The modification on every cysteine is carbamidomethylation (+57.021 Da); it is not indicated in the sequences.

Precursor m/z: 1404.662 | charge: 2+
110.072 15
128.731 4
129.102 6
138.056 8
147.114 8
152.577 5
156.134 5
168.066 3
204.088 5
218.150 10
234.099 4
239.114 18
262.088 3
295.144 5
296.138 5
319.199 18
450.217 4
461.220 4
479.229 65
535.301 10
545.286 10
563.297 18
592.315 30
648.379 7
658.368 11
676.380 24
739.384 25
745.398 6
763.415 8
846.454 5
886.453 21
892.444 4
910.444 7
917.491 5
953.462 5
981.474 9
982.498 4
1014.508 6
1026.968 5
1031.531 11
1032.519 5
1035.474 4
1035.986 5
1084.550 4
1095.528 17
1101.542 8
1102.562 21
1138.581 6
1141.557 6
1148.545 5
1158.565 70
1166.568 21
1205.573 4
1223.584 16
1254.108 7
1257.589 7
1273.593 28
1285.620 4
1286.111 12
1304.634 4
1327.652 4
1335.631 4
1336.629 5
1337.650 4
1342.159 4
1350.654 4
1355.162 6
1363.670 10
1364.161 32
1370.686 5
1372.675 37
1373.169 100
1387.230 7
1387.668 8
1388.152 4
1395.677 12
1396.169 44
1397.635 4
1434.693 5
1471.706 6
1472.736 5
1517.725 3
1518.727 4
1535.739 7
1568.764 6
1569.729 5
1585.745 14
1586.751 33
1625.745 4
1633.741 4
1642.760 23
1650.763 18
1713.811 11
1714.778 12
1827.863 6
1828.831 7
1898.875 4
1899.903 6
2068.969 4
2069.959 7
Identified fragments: 147.11: y1, 218.15: y2, 319.20: y3, 479.23: y4, 592.32: y5, 739.38: y6, 886.45: y7, 1014.51: y8, 1101.54: y9, 1158.57: y10, 1273.59: y11, 1585.75: y14, 1642.76: y15, 1713.81: y16, 1827.86: y17, 1898.88: y18, 1285.62: y25(2+), 239.11: b2, 296.14: b3, 450.22: b5, 563.30: b6, 676.38: b7, 763.42: b8, 910.44: b9, 981.47: b10, 1095.53: b11, 1166.57: b12, 1223.58: b13, 1434.69: b15, 1535.74: b16, 1650.76: b17, 2069.96: b21, 1035.47: b21(2+), 129.10: y1-H2O, 461.22: y4-H2O, 1625.75: y15-NH3, 545.29: b6-H2O, 658.37: b7-H2O, 745.40: b8-H2O, 846.45: b9-CH4SO, 892.44: b9-H2O, 917.49: b10-CH4SO, 1031.53: b11-CH4SO, 1102.56: b12-CH4SO, 1148.55: b12-H2O, 1205.57: b13-H2O, 1370.69: b15-CH4SO, 1517.73: b16-H2O, 1518.73: b16-NH3, 1633.74: b17-NH3, 1026.97: b21-NH3(2+), 535.30: a6, 1395.68: parent-H2O(2+), 1396.17: parent-NH3(2+), 262.09: internal CT, 295.14: internal FF, 110.07: immonium H
Peptide call: HTGPGILSM(ox)ANAGPNTN(deam)GSQFFICTAK
How sure: secure, 99%
Not ruled out: n/a
PTMs: oxidation on M9 and deamidation on N17
Bonds covered: 23 of 26
Protein: Peptidyl-prolyl cis-trans isomerase A (PPIA, P62937)
Stretches of unproven order: H1-T2, P4-G5, P14-N15

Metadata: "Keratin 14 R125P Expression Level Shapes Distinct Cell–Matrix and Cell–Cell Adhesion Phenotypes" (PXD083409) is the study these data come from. The sample is from Homo sapiens. Sample conditions: material: integrin adhesion complexes from keratinocytes; time: 72 h culture; extract: DTBP-crosslinked integrin adhesion complex isolation, in-gel trypsin digestion. Protease used: trypsin. Acquisition instrument: Q Exactive HF.